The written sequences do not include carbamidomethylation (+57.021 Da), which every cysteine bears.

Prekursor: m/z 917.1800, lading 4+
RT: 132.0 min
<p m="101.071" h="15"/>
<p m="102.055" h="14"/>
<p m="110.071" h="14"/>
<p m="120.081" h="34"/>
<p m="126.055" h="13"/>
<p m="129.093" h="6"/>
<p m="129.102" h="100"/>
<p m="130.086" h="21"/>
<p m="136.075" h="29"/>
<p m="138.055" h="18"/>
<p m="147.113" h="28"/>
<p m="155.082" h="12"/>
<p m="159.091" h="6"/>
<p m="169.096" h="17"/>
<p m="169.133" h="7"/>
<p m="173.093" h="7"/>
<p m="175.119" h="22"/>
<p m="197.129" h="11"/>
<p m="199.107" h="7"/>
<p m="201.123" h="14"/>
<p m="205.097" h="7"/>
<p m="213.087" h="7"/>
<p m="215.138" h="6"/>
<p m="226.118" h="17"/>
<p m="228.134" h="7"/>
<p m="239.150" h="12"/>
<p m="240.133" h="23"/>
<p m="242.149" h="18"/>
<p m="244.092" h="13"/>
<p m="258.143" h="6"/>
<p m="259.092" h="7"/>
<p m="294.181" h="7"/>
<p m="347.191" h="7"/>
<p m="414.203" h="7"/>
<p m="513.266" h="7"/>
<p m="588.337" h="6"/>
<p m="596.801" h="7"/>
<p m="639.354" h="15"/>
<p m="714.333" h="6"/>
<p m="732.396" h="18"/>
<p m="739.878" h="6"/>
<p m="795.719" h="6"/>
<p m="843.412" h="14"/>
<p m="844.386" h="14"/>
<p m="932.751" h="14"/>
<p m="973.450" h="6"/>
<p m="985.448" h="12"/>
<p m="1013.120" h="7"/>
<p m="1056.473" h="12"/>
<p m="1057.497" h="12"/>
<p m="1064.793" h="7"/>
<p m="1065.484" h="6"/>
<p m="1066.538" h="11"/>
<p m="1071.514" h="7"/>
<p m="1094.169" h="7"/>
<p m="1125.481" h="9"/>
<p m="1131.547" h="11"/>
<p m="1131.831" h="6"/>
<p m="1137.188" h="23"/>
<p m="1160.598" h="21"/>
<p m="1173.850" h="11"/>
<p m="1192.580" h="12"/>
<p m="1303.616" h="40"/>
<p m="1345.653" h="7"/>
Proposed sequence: KQELEEICHDLEARVEEEEERCQHLQAEK via the M+1 peak 0.60
Precursor neutral mass: 3664.691 Da (M+1 peak)
Fragment annotation: y1-H2O 129.102 | b2-H2O++ 120.081 | y1 147.113 | b2-NH3 240.133 | y1-NH3 130.086 | Q immonium 101.071 | E immonium 102.055 | H immonium 110.071 | b2-H2O 239.150 | y3 347.191 | y24+++ 1013.120 | y2-H2O 258.143 | y5 588.337 | y11++ 714.333

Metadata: The sample was taken from Homo sapiens. The study maps proteome changes in primary human peripheral blood mononuclear cells upon inflammatory stimulation and the counter-regulation by dexamethasone. This dataset holds the nuclear protein fraction of inflammation-stimulated cells from three donors, each split into four parts measured in duplicate. Sample conditions: material: peripheral blood mononuclear cells; treatment: inflammatory stimulation; extract: nuclear proteins; method: Q Exactive LC-MS/MS. Protease for the digest: trypsin. The method of fragmentation was HCD.